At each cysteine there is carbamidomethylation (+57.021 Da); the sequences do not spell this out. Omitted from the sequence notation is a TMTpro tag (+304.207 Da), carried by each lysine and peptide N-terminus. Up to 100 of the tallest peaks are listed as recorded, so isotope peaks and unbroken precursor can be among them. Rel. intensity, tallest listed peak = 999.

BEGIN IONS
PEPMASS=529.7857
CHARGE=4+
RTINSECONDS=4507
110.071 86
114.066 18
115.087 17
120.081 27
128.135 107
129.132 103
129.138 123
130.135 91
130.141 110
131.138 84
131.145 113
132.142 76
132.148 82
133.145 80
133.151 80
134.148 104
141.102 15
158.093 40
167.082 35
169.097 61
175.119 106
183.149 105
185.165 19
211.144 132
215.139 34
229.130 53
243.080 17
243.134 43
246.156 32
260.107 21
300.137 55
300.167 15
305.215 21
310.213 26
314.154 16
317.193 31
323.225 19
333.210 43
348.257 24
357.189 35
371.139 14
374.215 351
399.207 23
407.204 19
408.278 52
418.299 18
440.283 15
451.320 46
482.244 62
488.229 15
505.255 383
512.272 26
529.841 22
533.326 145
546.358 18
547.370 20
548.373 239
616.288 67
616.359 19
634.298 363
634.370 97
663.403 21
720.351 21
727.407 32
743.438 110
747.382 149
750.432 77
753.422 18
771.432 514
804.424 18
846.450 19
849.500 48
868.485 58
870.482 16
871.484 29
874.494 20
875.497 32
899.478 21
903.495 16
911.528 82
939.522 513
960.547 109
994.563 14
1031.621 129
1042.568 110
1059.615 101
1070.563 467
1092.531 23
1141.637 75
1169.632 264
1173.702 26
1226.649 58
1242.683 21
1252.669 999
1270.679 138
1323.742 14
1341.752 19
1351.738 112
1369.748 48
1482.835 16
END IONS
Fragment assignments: 175.119 y1; 246.156 y2; 317.193 y3; 374.215 y4; 505.255 y5; 634.298 y6; 747.382 y7; 846.450 y8; 418.299 b1; 533.326 b2; 634.370 b3; 771.432 b4; 868.485 b5; 939.522 b6; 1070.563 b7; 1169.632 b8; 1270.679 b9; 1369.748 b10; 1482.835 b11; 158.093 y1-NH3; 229.130 y2-NH3; 300.167 y3-NH3; 357.189 y4-NH3; 488.229 y5-NH3; 616.288 y6-H2O; 616.359 b3-H2O; 753.422 b4-H2O; 1252.669 b9-H2O; 1351.738 b10-H2O; 743.438 a4; 911.528 a6; 1042.568 a7; 1141.637 a8; 1242.683 a9; 1341.752 a10; 141.102 int. PA-CO; 169.097 int. PA; 215.139 int. LE-CO; 243.134 int. LE; 260.107 int. MGA; 300.137 int. PAM; 399.207 int. PAMV; 407.204 int. THPA; 110.071 H immonium; 305.215 tag ion; 128.135 reporter ion; 129.132 reporter ion; 129.138 reporter ion; 130.135 reporter ion; 130.141 reporter ion; 131.138 reporter ion; 131.145 reporter ion; 132.142 reporter ion; 132.148 reporter ion; 133.145 reporter ion; 133.151 reporter ion; 134.148 reporter ion
Suggested sequence: LDTHPAMVTVLEMGAAR
Probability: 99%
Runners-up: none
Elemental formula: C85[13C]7H155N23[15N]2O27S2
Error: -0.2 ppm
Matched intensity: 79%
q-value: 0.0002
Protein's organism: Rattus norvegicus

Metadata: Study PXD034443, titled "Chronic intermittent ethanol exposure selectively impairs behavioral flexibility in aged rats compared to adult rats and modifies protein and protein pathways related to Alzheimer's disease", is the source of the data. Species of origin: Rattus norvegicus. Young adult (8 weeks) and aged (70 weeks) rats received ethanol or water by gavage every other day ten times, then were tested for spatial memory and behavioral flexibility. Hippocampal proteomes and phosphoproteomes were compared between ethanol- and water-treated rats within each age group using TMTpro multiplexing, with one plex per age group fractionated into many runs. The sample: material: hippocampus; time: aged (70 weeks old at start); tmt mix: ethanol gavage and water gavage rats; fraction: 7. Digest: trypsin. These spectra were measured on Q Exactive HF.